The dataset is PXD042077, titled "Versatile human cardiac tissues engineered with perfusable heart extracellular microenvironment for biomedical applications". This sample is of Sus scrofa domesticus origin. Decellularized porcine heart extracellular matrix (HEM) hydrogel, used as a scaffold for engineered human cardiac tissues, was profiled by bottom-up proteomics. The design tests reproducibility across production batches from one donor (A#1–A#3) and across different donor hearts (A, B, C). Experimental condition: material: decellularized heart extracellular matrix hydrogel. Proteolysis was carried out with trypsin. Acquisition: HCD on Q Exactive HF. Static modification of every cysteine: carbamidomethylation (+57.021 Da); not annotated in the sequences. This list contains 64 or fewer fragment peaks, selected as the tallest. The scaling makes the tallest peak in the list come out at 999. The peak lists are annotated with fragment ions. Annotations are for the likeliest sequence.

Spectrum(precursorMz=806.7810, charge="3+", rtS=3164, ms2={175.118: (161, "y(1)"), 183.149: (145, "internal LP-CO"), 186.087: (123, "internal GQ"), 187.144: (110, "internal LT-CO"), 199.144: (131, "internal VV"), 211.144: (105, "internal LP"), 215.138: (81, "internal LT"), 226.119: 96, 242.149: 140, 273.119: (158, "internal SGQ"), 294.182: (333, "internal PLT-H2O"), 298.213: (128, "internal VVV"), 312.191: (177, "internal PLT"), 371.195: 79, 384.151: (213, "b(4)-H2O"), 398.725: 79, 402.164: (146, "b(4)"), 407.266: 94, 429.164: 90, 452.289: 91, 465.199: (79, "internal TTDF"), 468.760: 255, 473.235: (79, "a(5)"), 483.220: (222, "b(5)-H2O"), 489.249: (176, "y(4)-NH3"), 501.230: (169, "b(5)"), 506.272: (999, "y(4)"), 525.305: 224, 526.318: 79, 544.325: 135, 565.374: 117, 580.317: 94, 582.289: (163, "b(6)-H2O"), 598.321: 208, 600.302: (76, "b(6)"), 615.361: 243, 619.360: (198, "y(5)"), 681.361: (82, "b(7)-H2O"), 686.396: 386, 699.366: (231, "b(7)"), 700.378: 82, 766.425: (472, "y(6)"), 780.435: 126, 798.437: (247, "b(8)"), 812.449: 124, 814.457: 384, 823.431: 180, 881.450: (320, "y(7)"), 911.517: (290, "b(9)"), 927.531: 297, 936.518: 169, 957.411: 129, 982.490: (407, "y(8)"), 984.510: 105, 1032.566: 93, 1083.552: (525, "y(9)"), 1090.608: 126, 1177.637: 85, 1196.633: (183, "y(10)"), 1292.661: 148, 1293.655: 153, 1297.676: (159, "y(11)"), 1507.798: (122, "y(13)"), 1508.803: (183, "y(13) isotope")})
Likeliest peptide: ESGQVVVVLPLTITTDFIPSFR (99%)
Modified residues: none; Formula: C112H180N26O33; Monoisotopic mass: 2417.3206 Da; Backbone bonds with an ion: 15 of 21; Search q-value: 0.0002; Order not shown by the fragments: E1-Q4, P10-L11, P19-F21